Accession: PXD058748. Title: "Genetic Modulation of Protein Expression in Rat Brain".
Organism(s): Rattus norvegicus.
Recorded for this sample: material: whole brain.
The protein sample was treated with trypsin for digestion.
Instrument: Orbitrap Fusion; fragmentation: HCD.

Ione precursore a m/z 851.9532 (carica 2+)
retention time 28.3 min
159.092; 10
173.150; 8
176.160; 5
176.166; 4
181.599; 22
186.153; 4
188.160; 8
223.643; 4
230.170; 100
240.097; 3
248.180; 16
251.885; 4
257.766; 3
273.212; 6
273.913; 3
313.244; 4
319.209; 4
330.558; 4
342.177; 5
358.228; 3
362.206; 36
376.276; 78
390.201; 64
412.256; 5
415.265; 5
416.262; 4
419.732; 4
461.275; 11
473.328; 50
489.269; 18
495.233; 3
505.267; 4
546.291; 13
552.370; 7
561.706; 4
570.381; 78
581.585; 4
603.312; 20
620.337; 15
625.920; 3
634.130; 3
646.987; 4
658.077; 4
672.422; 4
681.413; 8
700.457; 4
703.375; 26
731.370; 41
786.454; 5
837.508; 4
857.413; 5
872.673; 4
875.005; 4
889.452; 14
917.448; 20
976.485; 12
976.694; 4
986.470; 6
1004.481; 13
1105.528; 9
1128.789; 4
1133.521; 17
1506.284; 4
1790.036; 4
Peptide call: [TMT6plex]-C[Carbamidomethyl]VGGQWSEPPK[TMT6plex] (99%)
Modifications: a TMT 6/10/11-plex tag on the N-terminus, carbamidomethylation on C1 and a TMT 6/10/11-plex tag on K11; Chemical formula: C70[13C]8H121N17[15N]2O21S; Error: +0.2 ppm; Bond coverage: 10 of 10; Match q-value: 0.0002; Measured neutral mass: 1701.892 Da
Identified fragments:
mz,ion
159.092,imm W
230.170,cleaved tag
342.177,int(VGGQ)
362.206,a1
376.276,y1
390.201,b1
461.275,a2
473.328,y2
489.269,b2
546.291,b3
552.370,y3-H2O
570.381,y3
603.312,b4
681.413,y4-H2O
703.375,a5
731.370,b5
786.454,y5
889.452,a6
917.448,b6
976.485,a7
986.470,b7-H2O
1004.481,b7
1105.528,a8
1133.521,b8